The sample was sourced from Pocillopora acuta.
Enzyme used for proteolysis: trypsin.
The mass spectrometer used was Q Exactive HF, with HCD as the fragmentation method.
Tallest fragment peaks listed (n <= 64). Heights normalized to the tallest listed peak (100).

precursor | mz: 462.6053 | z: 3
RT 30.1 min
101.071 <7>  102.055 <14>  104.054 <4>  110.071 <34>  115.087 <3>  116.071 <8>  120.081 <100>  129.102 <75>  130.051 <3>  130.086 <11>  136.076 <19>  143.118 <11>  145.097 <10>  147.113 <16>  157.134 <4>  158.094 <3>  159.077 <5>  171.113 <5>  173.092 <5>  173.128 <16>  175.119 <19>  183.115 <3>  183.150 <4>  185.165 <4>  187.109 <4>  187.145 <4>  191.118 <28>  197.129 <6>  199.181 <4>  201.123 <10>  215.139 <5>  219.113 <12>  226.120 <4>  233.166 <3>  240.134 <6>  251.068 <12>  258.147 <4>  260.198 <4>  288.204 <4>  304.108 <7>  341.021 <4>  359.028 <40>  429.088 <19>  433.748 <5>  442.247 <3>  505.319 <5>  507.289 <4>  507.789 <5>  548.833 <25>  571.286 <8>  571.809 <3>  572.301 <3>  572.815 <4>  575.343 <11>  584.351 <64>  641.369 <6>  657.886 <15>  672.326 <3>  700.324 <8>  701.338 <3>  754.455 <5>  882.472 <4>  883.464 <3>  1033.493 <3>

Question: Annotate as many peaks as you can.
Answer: 101.071 (immonium Q), 120.081 (immonium F), 158.094 (y1-17), 175.119 (y1), 191.118 (a2), 219.113 (b2), 240.134 (internal ASV-18), 258.147 (internal ASV), 288.204 (y2), 505.319 (y9(2+)), 548.833 (y10(2+)), 575.343 (y11-18(2+)), 584.351 (y11(2+)), 641.369 (y6), 657.886 (y12(2+)), 754.455 (y7)

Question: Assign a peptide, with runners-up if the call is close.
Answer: AFASVRLPQAGLR
How sure: very strong

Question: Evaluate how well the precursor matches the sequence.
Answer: Calculated m/z: 462.6052; error: +0.1 ppm.

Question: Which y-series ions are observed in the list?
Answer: y1, y2, y6, y7, y9, y10, y11 and y12.